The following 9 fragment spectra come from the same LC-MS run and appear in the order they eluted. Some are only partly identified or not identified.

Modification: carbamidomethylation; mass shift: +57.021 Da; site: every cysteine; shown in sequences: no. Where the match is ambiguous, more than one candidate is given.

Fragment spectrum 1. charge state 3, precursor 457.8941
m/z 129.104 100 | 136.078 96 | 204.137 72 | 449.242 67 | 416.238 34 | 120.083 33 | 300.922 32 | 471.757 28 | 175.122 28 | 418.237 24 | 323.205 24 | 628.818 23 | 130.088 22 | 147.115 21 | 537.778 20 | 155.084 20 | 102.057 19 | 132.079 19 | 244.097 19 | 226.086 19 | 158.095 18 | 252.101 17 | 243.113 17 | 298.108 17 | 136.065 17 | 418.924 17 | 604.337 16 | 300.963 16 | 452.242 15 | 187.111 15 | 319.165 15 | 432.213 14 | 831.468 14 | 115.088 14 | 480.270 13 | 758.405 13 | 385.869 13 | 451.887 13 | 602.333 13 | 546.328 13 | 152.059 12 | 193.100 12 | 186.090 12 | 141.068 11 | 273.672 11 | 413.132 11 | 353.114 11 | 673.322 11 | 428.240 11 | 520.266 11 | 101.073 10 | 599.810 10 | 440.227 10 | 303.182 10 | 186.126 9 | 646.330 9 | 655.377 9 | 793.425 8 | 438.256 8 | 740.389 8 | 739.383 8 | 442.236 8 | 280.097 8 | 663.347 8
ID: DQ[Ammonia-loss]ADQGEVKVDGK (unlikely); or DQADQ[Ammonia-loss]GEVKVDGK (unlikely)
The site of the modification is ambiguous.
Fragment matches, assuming the first: 101.07 (immonium Q), 102.06 (immonium E), 129.10 (y1-H2O), 130.09 (y1-NH3), 147.12 (y1), 186.13 (y2-H2O), 187.11 (y2-NH3), 204.14 (y2), 273.67 (y5^2+), 280.10 (b3-H2O), 298.11 (b3), 319.17 (y3), 323.21 (y6^2+), 413.13 (b4), 416.24 (y8^2+), 418.24 (y4), 451.89 (precursor-H2O^3+), 471.76 (y9-NH3^2+), 480.27 (y9^2+), 537.78 (y10^2+), 546.33 (y5), 628.82 (y12^2+), 831.47 (y8)

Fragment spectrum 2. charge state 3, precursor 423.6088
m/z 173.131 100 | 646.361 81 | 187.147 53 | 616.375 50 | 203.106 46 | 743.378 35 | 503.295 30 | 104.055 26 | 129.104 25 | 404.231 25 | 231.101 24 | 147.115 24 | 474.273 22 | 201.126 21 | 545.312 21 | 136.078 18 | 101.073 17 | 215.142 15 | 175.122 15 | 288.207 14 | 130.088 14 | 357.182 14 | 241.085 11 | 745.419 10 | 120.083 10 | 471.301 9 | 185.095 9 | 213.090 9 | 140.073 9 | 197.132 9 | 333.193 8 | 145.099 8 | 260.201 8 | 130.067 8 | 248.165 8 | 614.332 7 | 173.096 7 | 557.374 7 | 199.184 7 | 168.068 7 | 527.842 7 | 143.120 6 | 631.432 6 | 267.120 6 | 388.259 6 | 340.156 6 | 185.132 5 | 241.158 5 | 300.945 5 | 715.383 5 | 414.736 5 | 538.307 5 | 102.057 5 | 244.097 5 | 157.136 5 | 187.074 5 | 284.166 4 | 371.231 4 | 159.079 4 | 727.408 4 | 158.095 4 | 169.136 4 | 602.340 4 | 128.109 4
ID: TLIAGQKPVITK (probable)
Modifications: none
Fragment matches: 101.07 (immonium Q), 129.10 (y1-H2O), 130.09 (y1-NH3), 147.12 (y1), 187.15 (a2), 197.13 (b2-H2O), 215.14 (b2), 248.17 (y2), 471.30 (y9^2+), 527.84 (y10^2+), 557.37 (y5)

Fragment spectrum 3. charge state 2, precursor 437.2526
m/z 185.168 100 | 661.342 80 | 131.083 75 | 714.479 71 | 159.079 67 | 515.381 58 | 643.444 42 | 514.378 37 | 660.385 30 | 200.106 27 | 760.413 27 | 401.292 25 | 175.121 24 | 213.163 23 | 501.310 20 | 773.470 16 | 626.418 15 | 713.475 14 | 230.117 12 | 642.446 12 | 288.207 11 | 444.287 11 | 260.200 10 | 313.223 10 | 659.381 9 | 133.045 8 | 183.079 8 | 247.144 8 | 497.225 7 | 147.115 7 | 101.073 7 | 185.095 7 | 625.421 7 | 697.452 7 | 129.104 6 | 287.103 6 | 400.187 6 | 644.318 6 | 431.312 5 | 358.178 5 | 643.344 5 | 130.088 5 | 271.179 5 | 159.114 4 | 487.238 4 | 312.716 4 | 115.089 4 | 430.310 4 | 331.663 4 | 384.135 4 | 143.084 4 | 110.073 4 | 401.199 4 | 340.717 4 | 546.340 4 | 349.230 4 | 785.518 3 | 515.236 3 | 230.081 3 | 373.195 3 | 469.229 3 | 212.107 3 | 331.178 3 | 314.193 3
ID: IVCGPSLK (confident)
Modifications: only the fixed ones
Fragment matches: 129.10 (y1-H2O), 130.09 (y1-NH3), 133.05 (immonium C(cam)), 147.12 (y1), 185.17 (a2), 213.16 (b2), 260.20 (y2), 331.18 (y6^2+), 373.20 (b3), 444.29 (y4), 501.31 (y5), 644.32 (y6-NH3), 661.34 (y6), 760.41 (y7)

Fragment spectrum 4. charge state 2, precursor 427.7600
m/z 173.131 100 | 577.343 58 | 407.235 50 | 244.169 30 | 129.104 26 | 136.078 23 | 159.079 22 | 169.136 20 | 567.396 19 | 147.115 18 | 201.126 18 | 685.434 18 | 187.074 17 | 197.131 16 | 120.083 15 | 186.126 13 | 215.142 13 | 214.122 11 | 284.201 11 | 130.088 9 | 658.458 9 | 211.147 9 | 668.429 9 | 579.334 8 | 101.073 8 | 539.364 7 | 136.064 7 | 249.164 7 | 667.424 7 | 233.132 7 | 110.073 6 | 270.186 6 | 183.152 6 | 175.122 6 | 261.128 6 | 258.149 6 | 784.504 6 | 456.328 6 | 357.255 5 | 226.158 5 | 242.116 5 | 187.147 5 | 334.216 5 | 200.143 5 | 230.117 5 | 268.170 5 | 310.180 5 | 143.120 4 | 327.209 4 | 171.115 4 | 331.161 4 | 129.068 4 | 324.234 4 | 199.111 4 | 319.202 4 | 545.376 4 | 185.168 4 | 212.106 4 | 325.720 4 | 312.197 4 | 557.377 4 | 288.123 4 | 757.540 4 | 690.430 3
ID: DATPLLPK (confident)
Modifications: none
Fragment matches: 129.10 (y1-H2O), 130.09 (y1-NH3), 147.12 (y1), 159.08 (a2), 187.07 (b2), 226.16 (y2-H2O), 244.17 (y2), 284.20 (y5^2+), 288.12 (b3), 325.72 (y6-H2O^2+), 357.26 (y3), 567.40 (y5)

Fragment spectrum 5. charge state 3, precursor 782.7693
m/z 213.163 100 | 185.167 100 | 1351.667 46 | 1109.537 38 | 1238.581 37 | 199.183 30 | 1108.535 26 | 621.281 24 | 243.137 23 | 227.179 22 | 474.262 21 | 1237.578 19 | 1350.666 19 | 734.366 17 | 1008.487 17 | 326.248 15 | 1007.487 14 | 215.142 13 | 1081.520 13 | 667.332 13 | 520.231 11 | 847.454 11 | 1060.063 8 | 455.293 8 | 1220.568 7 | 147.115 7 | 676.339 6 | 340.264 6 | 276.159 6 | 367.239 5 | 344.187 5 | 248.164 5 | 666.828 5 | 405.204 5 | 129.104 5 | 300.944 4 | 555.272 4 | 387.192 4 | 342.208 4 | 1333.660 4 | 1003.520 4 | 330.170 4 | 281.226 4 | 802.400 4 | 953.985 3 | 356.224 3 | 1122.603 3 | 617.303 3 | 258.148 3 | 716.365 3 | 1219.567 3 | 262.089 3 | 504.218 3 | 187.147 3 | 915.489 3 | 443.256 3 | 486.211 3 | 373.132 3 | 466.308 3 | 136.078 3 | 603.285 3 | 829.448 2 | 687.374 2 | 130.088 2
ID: IILVNEELKQSYLDNVPETK via the M+1 peak (probable)
Modifications: none
Fragment matches: 129.10 (y1-H2O), 130.09 (y1-NH3), 136.08 (immonium Y), 147.12 (y1), 199.18 (a2), 227.18 (b2), 248.16 (y2), 340.26 (b3), 474.26 (y4), 687.37 (y6), 802.40 (y7), 915.49 (y8), 953.99 (y16^2+), 1003.52 (y17^2+), 1060.06 (y18^2+)

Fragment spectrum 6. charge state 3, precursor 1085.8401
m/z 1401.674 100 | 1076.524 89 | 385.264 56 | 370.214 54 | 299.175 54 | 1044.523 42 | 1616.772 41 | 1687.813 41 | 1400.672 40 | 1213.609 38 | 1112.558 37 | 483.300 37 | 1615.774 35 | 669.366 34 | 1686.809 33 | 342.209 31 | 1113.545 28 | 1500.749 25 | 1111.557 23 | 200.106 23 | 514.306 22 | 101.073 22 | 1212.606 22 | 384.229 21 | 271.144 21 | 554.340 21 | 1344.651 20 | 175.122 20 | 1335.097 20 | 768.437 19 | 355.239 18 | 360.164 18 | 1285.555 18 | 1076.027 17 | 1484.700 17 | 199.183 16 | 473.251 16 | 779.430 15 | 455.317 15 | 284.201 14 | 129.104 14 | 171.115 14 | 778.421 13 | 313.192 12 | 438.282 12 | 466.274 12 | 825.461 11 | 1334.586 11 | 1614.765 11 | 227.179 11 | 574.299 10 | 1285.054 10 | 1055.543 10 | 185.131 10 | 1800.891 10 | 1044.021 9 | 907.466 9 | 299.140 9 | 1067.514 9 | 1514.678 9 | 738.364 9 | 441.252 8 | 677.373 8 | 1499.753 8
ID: ILDMLVDNDGGTNLMHEGFDVNDANNYTR via the M+2 peak (probable)
Modifications: none
Fragment matches: 175.12 (y1), 199.18 (a2), 227.18 (b2), 342.21 (b3), 473.25 (b4), 738.36 (y6), 1285.05 (y23^2+), 1285.56 (y23^2+ 13C), 1334.59 (y24^2+), 1335.10 (y24^2+ 13C), 1514.68 (y13)

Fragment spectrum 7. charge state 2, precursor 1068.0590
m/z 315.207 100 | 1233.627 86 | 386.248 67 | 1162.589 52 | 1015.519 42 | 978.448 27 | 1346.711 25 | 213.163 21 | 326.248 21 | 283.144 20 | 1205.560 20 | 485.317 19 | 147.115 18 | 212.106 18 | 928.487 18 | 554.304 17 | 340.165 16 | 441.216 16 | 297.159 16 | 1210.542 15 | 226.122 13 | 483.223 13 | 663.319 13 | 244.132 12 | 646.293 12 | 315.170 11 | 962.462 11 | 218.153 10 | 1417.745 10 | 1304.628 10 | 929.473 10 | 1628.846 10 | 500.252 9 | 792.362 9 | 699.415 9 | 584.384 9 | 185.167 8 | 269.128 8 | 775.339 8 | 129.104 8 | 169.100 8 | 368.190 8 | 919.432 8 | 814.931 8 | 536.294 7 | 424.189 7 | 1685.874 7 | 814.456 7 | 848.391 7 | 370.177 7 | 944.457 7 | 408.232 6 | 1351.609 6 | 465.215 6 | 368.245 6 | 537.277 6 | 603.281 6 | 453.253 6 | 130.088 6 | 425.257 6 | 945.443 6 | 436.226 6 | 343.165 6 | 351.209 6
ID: VILLTNGNVTMPDMTNWSK via the M+1 peak (likely)
Fragment matches: 129.10 (y1-H2O), 130.09 (y1-NH3), 147.12 (y1), 185.17 (a2), 213.16 (b2), 326.25 (b3), 848.39 (y15^2+), 978.45 (y8), 1210.54 (y10)

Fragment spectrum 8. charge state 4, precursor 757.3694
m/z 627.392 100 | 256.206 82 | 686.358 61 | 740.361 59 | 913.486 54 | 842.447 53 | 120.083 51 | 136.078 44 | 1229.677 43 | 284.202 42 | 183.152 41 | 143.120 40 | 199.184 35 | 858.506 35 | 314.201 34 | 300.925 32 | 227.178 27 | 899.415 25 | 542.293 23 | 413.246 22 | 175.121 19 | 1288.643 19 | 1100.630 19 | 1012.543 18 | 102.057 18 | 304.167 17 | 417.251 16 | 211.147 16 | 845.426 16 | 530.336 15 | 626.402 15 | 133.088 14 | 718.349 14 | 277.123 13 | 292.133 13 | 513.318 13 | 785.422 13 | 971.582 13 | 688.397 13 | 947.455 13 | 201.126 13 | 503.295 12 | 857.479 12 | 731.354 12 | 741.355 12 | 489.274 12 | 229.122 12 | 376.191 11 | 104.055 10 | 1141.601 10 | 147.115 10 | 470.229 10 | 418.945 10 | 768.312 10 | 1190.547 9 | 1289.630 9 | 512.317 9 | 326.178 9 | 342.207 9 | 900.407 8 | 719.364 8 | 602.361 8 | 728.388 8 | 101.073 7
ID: LDDEDPTLYQFPIPIGSDETEPLLER plus an aluminium ion in place of three protons (+23.958 Da), site not determined (possible)
Fragment matches: 101.07 (immonium Q), 102.06 (immonium E), 120.08 (immonium F), 136.08 (immonium Y), 175.12 (y1), 201.13 (a2), 229.12 (b2), 304.17 (y2), 314.20 (y5^2+), 417.25 (y3), 513.32 (y4-NH3), 530.34 (y4), 627.39 (y5), 731.35 (y13-H2O^2+), 740.36 (y13^2+), 768.31 (b7-H2O), 845.43 (y15^2+), 857.48 (y7), 899.42 (b8), 1190.55 (b10)

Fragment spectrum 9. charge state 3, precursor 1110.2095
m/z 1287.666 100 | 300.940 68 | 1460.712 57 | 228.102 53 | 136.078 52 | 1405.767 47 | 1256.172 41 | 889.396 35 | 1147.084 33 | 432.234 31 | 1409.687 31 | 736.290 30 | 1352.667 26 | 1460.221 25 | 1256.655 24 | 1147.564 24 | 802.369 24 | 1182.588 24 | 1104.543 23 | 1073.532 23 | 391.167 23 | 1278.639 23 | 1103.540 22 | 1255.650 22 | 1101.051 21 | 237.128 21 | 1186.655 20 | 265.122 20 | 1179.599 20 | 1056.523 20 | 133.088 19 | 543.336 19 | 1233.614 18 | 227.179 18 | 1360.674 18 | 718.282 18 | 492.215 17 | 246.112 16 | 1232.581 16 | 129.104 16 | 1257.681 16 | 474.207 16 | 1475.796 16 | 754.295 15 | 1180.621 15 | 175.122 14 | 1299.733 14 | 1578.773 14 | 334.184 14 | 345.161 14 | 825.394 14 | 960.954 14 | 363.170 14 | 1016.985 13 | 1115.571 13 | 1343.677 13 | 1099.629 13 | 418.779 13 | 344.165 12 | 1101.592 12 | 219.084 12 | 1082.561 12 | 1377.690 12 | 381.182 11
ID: GSTYTDEPLAFLLDDSEIKETISPYYM[Oxidation]GR via the M+1 peak (probable)
Modifications: oxidation on M27
Fragment matches: 136.08 (immonium Y), 175.12 (y1), 228.10 (b3-H2O), 246.11 (b3), 391.17 (b4-H2O), 492.22 (b5-H2O), 736.29 (b7-H2O), 754.30 (b7), 802.37 (y6), 825.39 (y7-CH4SO), 889.40 (y7), 1016.99 (y17^2+), 1073.53 (y18^2+), 1103.54 (y9), 1104.54 (b20-NH3^2+), 1147.08 (y19^2+), 1182.59 (y20^2+), 1232.58 (y10), 1278.64 (y22-H2O^2+), 1287.67 (y22^2+), 1343.68 (y23-NH3^2+), 1360.67 (y11), 1377.69 (y24-CH4SO^2+), 1409.69 (y24^2+), 1460.22 (y25^2+), 1460.71 (y25^2+ 13C)

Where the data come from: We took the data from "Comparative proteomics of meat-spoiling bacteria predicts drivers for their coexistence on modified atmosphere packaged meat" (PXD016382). Cells lysed in 8 M urea by bead beating, reduced (DTT), alkylated (chloroacetamide), trypsin digested, desalted; nanoLC C18 50 min gradient on Q Exactive HF-X, DDA, HCD, positive mode, label-free quantification. The sample: material: bacterial cells; medium: meat simulation medium; time: exponential growth phase. The digest was prepared with trypsin. Spectra from Q Exactive HF-X, fragmentation method HCD.